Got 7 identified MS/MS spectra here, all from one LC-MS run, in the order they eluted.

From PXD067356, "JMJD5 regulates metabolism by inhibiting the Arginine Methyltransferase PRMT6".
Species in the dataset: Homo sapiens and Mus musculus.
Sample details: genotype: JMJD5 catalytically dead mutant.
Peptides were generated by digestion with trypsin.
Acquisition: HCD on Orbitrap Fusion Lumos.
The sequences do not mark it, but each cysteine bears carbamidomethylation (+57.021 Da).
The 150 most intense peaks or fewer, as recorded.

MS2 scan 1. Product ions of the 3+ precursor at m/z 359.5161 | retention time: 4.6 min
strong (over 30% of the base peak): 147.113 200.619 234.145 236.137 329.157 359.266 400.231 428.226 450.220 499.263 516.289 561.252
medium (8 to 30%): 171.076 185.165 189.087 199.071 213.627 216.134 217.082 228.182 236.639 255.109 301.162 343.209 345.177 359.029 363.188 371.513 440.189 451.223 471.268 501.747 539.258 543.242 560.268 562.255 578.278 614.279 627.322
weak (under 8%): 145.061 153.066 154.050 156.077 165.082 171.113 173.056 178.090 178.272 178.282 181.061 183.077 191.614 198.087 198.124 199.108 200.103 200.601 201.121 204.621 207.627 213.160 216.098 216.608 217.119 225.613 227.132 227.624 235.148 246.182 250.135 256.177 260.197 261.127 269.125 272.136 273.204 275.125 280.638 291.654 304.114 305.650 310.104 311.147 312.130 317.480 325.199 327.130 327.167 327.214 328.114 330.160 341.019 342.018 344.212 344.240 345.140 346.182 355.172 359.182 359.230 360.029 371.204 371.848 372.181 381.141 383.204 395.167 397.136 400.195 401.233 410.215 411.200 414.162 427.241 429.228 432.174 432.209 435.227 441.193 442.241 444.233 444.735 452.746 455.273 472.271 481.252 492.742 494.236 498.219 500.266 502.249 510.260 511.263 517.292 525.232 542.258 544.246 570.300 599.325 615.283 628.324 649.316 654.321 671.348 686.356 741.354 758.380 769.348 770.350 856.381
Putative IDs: {"GDRVAQSESK": 0.99}
Bonds covered: 9 of 9; Taxon: Homo sapiens
Matched peaks:
147.113 y1
234.145 y2
363.188 y3
450.220 y4
225.613 y4++
578.278 y5
649.316 y6
452.746 y8++
510.260 y9++
173.056 b2
329.157 b3
165.082 b3++
428.226 b4
499.263 b5
250.135 b5++
627.322 b6
216.134 y2-H2O
217.119 y2-NH3
345.177 y3-H2O
432.209 y4-H2O
216.608 y4-H2O++
560.268 y5-H2O
561.252 y5-NH3
280.638 y5-H2O++
444.233 y8-NH3++
501.747 y9-NH3++
311.147 b3-H2O
312.130 b3-NH3
156.077 b3-H2O++
410.215 b4-H2O
411.200 b4-NH3
481.252 b5-H2O
305.650 b6-NH3++
145.061 a2
301.162 a3
400.231 a4
471.268 a5
599.325 a6
171.113 int VA
189.087 int SE-CO
198.087 int QS-H2O
199.071 int SE-H2O
200.103 int AQ
216.098 int QS
217.082 int SE
228.182 int RV-CO
256.177 int RV
272.136 int DR
304.114 int SES
327.130 int QSE-H2O
327.214 int RVA
345.140 int QSE
371.204 int DRV
432.174 int QSES
442.241 int DRVA
455.273 int RVAQ
235.148 y2 M+1
330.160 b3 M+1
346.182 y3-H2O M+1
401.233 a4 M+1
429.228 b4 M+1
444.735 y8-NH3++ M+1
451.223 y4 M+1
472.271 a5 M+1
500.266 b5 M+1
502.249 y9-NH3++ M+1
562.255 y5-NH3 M+1
628.324 b6 M+1

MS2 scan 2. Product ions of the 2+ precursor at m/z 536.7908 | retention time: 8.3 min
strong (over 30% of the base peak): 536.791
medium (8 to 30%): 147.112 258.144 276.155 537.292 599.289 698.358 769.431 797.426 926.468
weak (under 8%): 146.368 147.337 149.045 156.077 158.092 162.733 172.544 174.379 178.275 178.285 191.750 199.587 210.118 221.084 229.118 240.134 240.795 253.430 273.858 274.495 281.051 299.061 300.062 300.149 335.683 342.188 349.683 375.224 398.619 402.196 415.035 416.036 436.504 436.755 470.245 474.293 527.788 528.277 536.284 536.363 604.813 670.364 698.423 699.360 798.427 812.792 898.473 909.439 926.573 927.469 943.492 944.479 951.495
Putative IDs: {"NARQEVVEK": 0.99}
Bonds covered: 6 of 8; Taxon: Homo sapiens
Matched peaks:
147.112 y1
276.155 y2
375.224 y3
474.293 y4
342.188 b3
470.245 b4
599.289 b5
300.149 b5++
698.358 b6
349.683 b6++
797.426 b7
926.468 b8
258.144 y2-H2O
909.439 b8-NH3
158.092 a2
670.364 a6
769.431 a7
898.473 a8
527.788 prec-H2O++
528.277 prec-NH3++
536.791 prec++
229.118 int EV
537.292 prec++ M+1
699.360 b6 M+1
798.427 b7 M+1
927.469 b8 M+1

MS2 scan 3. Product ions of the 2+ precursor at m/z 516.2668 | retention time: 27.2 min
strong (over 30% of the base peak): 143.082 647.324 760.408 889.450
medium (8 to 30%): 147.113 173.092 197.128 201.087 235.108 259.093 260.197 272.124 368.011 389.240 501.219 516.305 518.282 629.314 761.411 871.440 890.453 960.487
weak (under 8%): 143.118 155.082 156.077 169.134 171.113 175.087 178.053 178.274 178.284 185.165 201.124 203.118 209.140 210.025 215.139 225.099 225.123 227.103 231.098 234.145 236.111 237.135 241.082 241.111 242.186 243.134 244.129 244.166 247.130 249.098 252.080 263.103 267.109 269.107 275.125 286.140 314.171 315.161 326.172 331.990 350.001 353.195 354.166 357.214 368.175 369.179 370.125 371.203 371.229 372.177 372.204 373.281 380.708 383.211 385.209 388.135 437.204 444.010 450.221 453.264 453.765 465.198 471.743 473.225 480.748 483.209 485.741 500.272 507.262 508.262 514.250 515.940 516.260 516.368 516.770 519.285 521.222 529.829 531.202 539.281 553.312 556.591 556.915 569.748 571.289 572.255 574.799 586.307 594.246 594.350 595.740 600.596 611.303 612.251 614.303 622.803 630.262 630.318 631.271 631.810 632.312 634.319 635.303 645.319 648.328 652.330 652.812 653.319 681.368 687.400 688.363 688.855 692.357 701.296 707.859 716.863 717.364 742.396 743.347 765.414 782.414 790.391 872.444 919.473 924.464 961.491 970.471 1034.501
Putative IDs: {"AAELEEELK": 0.99}
Bonds covered: 8 of 8
Matched peaks:
147.113 y1
260.197 y2
389.240 y3
518.282 y4
647.324 y5
760.408 y6
380.708 y6++
889.450 y7
960.487 y8
480.748 y8++
143.082 b2
272.124 b3
385.209 b4
514.250 b5
242.186 y2-H2O
371.229 y3-H2O
500.272 y4-H2O
629.314 y5-H2O
315.161 y5-H2O++
742.396 y6-H2O
871.440 y7-H2O
471.743 y8-H2O++
244.129 a3
357.214 a4
507.262 prec-H2O++
173.092 int AE-CO
201.087 int AE
215.139 int EL-CO
225.123 int EL-H2O
231.098 int EE-CO
241.082 int EE-H2O
243.134 int EL
259.093 int EE
314.171 int AEL
354.166 int ELE-H2O
370.125 int EEE-H2O
372.177 int ELE
388.135 int EEE
501.219 int ELEE
519.285 y4 M+1
630.318 y5-H2O M+1
648.328 y5 M+1
761.411 y6 M+1
872.444 y7-H2O M+1
890.453 y7 M+1
961.491 y8 M+1

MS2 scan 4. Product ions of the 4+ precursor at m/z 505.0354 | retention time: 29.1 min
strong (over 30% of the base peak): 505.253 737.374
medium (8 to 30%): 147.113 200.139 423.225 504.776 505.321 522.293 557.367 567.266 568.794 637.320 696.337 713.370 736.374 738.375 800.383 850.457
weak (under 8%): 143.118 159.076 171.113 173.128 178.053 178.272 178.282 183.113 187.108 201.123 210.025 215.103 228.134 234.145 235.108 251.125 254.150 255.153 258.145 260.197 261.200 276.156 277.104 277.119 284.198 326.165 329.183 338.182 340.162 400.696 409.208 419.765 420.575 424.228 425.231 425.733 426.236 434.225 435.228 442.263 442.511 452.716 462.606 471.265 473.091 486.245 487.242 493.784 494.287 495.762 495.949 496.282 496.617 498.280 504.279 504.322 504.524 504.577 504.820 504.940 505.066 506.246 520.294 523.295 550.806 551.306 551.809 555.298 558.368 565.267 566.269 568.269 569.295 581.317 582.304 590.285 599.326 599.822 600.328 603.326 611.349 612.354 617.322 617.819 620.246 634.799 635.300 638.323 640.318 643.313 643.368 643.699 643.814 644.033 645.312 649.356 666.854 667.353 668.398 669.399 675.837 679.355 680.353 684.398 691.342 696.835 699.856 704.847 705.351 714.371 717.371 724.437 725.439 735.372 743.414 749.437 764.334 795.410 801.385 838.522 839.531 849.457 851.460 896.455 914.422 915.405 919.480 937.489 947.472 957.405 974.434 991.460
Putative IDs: {"SLHVANTRQEPVQPLLSK": 0.90}
Bonds covered: 8 of 17; Taxon: Homo sapiens
Matched peaks:
147.113 y1
234.145 y2
557.367 y5
201.123 b2
338.182 b3
568.794 b10++
617.322 b11++
666.854 b12++
668.398 y6-NH3
183.113 b2-H2O
495.762 b9-NH3++
173.128 a2
558.368 y5 M+1
569.295 b10++ M+1
617.819 b11++ M+1
667.353 b12++ M+1
Probably mixed in: NLRNTNYDVFEK/3 at m/z 504.92, with b2 228.134, y2 276.156, y3 423.225, b4 498.280, y4 522.293, b5 599.326, y5 637.320, b6 713.370, y6 800.383, y7 914.422, b8 991.460

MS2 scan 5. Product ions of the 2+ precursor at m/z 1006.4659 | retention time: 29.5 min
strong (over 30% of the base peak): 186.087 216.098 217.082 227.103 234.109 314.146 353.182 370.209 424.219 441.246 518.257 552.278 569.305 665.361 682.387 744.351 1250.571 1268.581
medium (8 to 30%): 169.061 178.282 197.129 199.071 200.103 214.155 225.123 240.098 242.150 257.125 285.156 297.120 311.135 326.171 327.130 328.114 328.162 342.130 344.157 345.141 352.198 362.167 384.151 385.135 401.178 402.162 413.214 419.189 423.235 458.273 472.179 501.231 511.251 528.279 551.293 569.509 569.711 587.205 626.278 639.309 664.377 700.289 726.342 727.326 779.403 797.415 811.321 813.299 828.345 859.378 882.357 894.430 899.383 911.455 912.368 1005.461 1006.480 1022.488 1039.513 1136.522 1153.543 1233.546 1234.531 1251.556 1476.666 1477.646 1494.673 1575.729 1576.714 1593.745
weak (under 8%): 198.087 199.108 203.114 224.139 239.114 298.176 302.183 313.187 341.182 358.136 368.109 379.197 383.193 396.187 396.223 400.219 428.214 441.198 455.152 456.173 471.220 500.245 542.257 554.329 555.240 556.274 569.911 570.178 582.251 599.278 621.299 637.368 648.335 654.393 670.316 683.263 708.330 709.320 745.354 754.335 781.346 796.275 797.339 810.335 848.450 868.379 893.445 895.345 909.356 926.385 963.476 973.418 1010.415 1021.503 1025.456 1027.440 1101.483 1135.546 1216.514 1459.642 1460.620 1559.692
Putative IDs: {"QLQAQIDNQNDPEVGQQS": 0.99}
Bonds covered: 14 of 17; Taxon: Homo sapiens
Matched peaks:
234.109 y2
362.167 y3
419.189 y4
518.257 y5
744.351 y7
859.378 y8
973.418 y9
1101.483 y10
242.150 b2
370.209 b3
441.246 b4
569.305 b5
682.387 b6
797.415 b7
911.455 b8
1039.513 b9
1268.581 b11
1494.673 b13
1593.745 b14
216.098 y2-H2O
217.082 y2-NH3
344.157 y3-H2O
345.141 y3-NH3
401.178 y4-H2O
402.162 y4-NH3
500.245 y5-H2O
501.231 y5-NH3
726.342 y7-H2O
727.326 y7-NH3
224.139 b2-H2O
225.123 b2-NH3
352.198 b3-H2O
353.182 b3-NH3
423.235 b4-H2O
424.219 b4-NH3
551.293 b5-H2O
552.278 b5-NH3
664.377 b6-H2O
665.361 b6-NH3
779.403 b7-H2O
893.445 b8-H2O
894.430 b8-NH3
1021.503 b9-H2O
1022.488 b9-NH3
1135.546 b10-H2O
1136.522 b10-NH3
1250.571 b11-H2O
1251.556 b11-NH3
1476.666 b13-H2O
1477.646 b13-NH3
1575.729 b14-H2O
1576.714 b14-NH3
214.155 a2
654.393 a6
186.087 int GQ
199.108 int PE-CO
200.103 int QA
227.103 int PE
257.125 int QQ
285.156 int VGQ
313.187 int LQA
314.146 int GQQ
326.171 int PEV
327.130 int NDP
328.162 int QAQ
342.130 int DPE
358.136 int DNQ
383.193 int PEVG
413.214 int VGQQ
428.214 int AQID
441.198 int DPEV
456.173 int NDPE
471.220 int QIDN
472.179 int DNQN
511.251 int PEVGQ
639.309 int PEVGQQ
745.354 y7 M+1

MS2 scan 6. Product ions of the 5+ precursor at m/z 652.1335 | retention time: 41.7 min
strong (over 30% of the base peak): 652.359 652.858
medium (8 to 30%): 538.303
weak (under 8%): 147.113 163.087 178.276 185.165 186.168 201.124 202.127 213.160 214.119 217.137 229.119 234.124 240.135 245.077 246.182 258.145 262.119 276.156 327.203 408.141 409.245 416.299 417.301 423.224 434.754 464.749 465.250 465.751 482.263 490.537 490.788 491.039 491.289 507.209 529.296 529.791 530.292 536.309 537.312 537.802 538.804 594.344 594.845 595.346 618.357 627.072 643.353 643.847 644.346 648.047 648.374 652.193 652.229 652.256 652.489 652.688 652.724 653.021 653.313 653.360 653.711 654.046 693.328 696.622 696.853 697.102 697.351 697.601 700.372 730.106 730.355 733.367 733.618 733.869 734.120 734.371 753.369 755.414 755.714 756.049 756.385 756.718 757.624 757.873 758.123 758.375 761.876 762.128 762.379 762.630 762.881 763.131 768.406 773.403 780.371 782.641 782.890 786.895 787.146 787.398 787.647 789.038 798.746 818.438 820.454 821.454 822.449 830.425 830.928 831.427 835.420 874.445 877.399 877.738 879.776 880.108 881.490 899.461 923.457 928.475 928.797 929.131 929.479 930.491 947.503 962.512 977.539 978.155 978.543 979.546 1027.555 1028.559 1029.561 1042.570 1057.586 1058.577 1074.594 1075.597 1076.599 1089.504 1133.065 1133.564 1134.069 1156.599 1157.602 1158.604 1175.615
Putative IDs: {"IVNFFDQKPEELHNFSLNSELHSDIRK": 0.90}
Bonds covered: 10 of 26; Taxon: Homo sapiens
Matched peaks:
147.113 y1
416.299 y3
618.357 y5
755.414 y6
434.754 y7++
773.403 y13++
830.425 y14++
1133.065 y19++
755.714 y19+++
213.160 b2
327.203 b3
185.165 a2
186.168 a2 M+1
417.301 y3 M+1
756.049 y19+++ M+1
756.385 y19+++ M+2
756.718 y19+++ M+3
830.928 y14++ M+1
831.427 y14++ M+2
1133.564 y19++ M+1
1134.069 y19++ M+2
Probably mixed in: DLPGVRELFEK/2 at m/z 651.86, with b2 229.119, y2 276.156, y3 423.224, b5 482.263, y4 536.309, y6 821.454, y8 977.539, b9 1027.555, y9 1074.594, b10 1156.599

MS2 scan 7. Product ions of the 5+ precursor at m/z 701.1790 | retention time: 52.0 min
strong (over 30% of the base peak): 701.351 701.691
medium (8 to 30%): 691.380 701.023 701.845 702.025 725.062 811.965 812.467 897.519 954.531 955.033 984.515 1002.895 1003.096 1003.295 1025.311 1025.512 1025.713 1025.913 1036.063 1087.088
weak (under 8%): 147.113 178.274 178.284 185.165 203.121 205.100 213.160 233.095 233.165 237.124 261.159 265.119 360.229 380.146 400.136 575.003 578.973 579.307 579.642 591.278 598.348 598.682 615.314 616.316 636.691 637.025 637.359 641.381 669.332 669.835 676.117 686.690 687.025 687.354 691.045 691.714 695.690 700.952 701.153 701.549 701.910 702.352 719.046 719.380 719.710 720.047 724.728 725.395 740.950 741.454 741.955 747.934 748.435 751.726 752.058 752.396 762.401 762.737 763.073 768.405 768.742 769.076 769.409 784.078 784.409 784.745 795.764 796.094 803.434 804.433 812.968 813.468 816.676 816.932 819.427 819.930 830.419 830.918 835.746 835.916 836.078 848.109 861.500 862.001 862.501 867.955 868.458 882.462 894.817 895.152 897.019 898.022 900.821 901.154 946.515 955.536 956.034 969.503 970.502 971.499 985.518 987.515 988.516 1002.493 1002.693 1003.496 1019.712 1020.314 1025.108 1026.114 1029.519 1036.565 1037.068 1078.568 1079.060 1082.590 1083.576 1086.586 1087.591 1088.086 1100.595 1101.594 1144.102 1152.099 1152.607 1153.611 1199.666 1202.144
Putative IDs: {"IVFLNTDPSIVMTYDAVQNVHSVWTLRRVK": 0.99}
Bonds covered: 15 of 29; Taxon: Homo sapiens
Matched peaks:
147.113 y1
641.381 y10++
747.934 y12++
811.965 y13++
861.500 y14++
897.019 y15++
598.348 y15+++
954.531 y16++
636.691 y16+++
1036.063 y17++
691.045 y17+++
1086.586 y18++
724.728 y18+++
1152.099 y19++
768.405 y19+++
213.160 b2
360.229 b3
803.434 b7
987.515 b9
1100.595 b10
1199.666 b11
969.503 b9-H2O
1082.590 b10-H2O
1083.576 b10-NH3
185.165 a2
380.146 int TYD
598.682 y15+++ M+1
637.025 y16+++ M+1
637.359 y16+++ M+2
691.380 y17+++ M+1
691.714 y17+++ M+2
725.062 y18+++ M+1
725.395 y18+++ M+2
748.435 y12++ M+1
768.742 y19+++ M+1
769.076 y19+++ M+2
769.409 y19+++ M+3
804.433 b7 M+1
812.467 y13++ M+1
812.968 y13++ M+2
813.468 y13++ M+3
862.001 y14++ M+1
862.501 y14++ M+2
897.519 y15++ M+1
898.022 y15++ M+2
955.033 y16++ M+1
955.536 y16++ M+2
956.034 y16++ M+3
970.502 b9-H2O M+1
971.499 b9-H2O M+2
988.516 b9 M+1
1036.565 y17++ M+1
1037.068 y17++ M+2
1087.088 y18++ M+1
1087.591 y18++ M+2
1088.086 y18++ M+3
1101.594 b10 M+1
1152.607 y19++ M+1